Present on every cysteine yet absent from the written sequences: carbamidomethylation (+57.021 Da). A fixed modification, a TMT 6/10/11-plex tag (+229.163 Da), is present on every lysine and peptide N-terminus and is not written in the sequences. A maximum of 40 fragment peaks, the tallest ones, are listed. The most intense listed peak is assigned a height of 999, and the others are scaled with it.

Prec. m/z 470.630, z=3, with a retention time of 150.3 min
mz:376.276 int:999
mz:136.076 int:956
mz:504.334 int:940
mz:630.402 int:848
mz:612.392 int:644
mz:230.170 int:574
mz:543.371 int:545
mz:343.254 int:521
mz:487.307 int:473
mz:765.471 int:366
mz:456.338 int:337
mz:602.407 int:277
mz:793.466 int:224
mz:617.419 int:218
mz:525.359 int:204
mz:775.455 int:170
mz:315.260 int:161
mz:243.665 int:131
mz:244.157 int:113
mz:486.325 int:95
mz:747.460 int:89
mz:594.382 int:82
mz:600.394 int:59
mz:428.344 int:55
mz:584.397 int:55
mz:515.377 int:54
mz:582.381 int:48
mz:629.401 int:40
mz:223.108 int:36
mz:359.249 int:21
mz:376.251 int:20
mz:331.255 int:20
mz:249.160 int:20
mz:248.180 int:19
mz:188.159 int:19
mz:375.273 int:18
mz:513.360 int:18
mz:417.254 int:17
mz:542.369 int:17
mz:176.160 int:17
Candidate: LLSSYLQK
Posterior probability: 99%
Modified residues: only the fixed ones
Formula: C60[13C]8H114N12[15N]2O17
Calculated mass: 1408.8695 Da
Backbone bonds with an ion: 7 of 7
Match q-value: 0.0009
Species: Homo sapiens
Residues whose order the peaks leave open: none
Peak assignments:
* 376.28 = y1+
* 504.33 = y2+
* 617.42 = y3+
* 343.25 = b1+
* 456.34 = b2+
* 543.37 = b3+
* 630.40 = b4+
* 793.47 = b5+
* 359.25 = y1-NH3+
* 486.33 = y2-H2O+
* 487.31 = y2-NH3+
* 244.16 = y2-NH3++
* 600.39 = y3-NH3+
* 525.36 = b3-H2O+
* 612.39 = b4-H2O+
* 775.46 = b5-H2O+
* 315.26 = a1+
* 428.34 = a2+
* 515.38 = a3+
* 602.41 = a4+
* 765.47 = a5+
* 136.08 = imm(Y)
* 230.17 = cleaved tag

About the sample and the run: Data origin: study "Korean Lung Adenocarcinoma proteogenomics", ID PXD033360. The sample was taken from Homo sapiens. Conditions of this sample: material: lung tissue; clinical group: never-smoker lung adenocarcinoma without EGFR or ALK alteration; extract: tryptic peptides, high-pH reversed-phase fraction, global proteome; fraction: 6. The peptides result from digestion with trypsin. Data were collected with HCD fragmentation on Q Exactive.